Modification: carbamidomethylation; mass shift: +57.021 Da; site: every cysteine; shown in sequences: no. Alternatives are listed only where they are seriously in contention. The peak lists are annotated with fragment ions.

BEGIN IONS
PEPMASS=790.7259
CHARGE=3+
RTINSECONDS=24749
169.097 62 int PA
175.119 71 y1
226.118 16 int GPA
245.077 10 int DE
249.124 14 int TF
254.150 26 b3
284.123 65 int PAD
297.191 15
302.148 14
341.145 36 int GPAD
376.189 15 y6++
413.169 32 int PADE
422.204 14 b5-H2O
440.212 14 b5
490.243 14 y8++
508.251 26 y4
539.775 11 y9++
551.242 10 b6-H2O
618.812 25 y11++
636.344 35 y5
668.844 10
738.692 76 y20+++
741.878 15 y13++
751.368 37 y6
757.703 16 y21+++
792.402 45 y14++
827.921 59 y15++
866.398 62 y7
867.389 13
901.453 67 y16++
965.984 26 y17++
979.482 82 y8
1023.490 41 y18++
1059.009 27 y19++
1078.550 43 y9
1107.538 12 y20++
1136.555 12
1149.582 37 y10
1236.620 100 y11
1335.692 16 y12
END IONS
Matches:
#1 VGPADEFATFVSAVIDDKAFDR [confident, 99%]
Error: +0.8 ppm
Matched intensity: 95%
Cleavages seen: 19 of 21
Source protein: Multifunctional fusion protein (TRIADDRAFT_26837, B3S075)
Residues: 349-370
Neutral mass: 2369.156 Da

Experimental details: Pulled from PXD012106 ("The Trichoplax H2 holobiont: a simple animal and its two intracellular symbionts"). Sample organism: Trichoplax sp. H2. Experimental condition: material: whole animals. Proteins were cut into peptides with trypsin. The measurements used Q Exactive as the mass spectrometer and HCD for fragmentation.